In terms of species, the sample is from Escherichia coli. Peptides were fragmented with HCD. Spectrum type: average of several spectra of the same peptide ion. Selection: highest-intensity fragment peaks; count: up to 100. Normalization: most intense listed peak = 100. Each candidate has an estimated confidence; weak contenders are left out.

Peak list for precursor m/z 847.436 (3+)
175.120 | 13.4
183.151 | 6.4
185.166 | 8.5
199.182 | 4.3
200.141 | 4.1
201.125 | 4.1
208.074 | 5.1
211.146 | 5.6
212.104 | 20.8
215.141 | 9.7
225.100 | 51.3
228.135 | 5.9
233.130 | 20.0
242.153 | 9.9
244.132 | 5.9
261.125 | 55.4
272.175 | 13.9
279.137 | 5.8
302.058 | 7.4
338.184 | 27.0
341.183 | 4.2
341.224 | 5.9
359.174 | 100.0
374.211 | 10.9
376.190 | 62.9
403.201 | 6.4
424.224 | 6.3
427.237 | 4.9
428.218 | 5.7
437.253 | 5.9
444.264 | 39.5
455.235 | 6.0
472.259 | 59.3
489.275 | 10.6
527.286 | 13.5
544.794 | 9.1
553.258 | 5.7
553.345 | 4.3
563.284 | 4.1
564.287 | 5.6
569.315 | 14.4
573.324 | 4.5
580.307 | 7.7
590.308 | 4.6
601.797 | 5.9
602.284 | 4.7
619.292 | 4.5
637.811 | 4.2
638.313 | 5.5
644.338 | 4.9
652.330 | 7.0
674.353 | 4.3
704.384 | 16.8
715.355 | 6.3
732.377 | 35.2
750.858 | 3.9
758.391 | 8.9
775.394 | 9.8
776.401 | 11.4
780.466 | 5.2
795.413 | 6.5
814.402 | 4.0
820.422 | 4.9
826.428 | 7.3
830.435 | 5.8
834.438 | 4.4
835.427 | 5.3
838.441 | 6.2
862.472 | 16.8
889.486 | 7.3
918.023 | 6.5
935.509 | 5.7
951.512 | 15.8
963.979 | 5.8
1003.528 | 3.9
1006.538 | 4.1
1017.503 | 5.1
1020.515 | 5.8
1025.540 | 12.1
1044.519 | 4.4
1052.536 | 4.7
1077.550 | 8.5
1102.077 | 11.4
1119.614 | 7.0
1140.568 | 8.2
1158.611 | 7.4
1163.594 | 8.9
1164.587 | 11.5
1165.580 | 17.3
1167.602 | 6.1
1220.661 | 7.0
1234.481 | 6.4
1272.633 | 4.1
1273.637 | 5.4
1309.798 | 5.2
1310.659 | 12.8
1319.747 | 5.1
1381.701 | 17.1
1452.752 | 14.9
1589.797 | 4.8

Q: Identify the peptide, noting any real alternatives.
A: SHIVQSWLHAAGIDYPLVEGGYK (firm)

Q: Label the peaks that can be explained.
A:
424.224	y4
553.258	y5
862.472	y8
1025.540	y9
1140.568	y10
1310.659	y12
1381.701	y13
1452.752	y14
1589.797	y15
795.413	y15^2
1052.536	y19^2
1102.077	y20^2
1158.611	y21^2
225.100	b2
338.184	b3
437.253	b4
838.441	b7
951.512	b8
544.794	b9^2
580.307	b10^2
644.338	b12^2
758.391	b14^2
374.211	y7-H2O^2
820.422	b7-H2O
242.153	internal AGI
341.224	internal IVQ

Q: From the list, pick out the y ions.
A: y4, y5, y8, y9, y10, y12, y13, y14, y15, y19, y20 and y21.